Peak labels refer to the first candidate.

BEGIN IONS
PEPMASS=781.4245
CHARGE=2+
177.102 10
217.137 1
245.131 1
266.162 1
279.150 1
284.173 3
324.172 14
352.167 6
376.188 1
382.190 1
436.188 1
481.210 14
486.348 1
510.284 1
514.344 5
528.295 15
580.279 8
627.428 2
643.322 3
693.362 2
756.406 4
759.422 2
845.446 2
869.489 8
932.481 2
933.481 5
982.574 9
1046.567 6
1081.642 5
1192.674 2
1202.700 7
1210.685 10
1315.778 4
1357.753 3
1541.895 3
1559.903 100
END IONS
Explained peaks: y2 284.17, y4 528.30, y5 643.32, y6 756.41, y7 869.49, y8 982.57, y9 1081.64, y10 1210.69, y11 1357.75, b2 352.17, b3 481.21, b4 580.28, b5 693.36, y2-H2O 266.16, y4-H2O 510.28, y10-H2O 1192.67, a1 177.10, a2 324.17, int PF 245.13, int FEV 376.19, int PFH 382.19
Ranked matches:
  (cam)-FFEVILIDPFHK: 0.85
Precursor error: +0.3 ppm
Intensity explained: 46%
Protein: Large ribosomal subunit protein eL15 (Rpl15, Q9CZM2)
Protein positions: 129-140
Taxon: Mus musculus
Stretches of unproven order: P9-F10, H11-K12

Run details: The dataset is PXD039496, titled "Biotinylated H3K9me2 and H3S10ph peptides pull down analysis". Sample from Mus musculus. Recorded for this sample: strain: EGFP-SSC cell line; material: spermatogonial stem cell lysate; time: 48 h differentiation co-culture; extract: biotin-streptavidin peptide pull-down, on-bead digest. Protease: trypsin. Instrument used: Orbitrap Fusion Lumos. The software merged each recognised isotope cluster into one peak at charge 1.